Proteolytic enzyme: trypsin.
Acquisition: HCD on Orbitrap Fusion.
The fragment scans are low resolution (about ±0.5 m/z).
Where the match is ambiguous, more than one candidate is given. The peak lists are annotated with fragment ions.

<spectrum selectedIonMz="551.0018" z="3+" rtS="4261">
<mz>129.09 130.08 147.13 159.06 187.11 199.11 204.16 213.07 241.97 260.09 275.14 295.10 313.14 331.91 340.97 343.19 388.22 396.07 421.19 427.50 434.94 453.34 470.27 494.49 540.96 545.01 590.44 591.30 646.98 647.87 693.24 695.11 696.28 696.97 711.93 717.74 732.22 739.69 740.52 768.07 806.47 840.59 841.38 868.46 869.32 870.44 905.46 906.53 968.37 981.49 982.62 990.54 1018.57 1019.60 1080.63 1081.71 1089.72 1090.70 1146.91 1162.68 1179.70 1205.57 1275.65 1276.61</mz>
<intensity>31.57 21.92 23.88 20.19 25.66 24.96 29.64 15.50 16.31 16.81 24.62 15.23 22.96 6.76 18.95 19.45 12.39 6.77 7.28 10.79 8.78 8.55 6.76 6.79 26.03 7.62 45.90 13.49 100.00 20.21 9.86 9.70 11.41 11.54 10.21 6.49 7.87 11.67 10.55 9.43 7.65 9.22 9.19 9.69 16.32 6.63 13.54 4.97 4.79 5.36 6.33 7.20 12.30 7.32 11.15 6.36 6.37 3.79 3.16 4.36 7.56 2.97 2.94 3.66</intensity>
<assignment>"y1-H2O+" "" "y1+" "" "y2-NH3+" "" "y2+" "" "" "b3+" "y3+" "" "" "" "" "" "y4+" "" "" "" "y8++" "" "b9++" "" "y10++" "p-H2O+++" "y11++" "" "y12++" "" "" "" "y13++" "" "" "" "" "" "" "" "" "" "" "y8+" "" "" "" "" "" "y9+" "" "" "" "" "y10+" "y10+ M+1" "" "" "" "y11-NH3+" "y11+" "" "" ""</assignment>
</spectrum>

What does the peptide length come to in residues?
Its length is 16 residues.

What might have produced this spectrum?
GDSVIVVLRNPLLAGK
How sure: 99%

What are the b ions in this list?
b3 and b9.

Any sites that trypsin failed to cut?
Number missed: 1, directly after R9.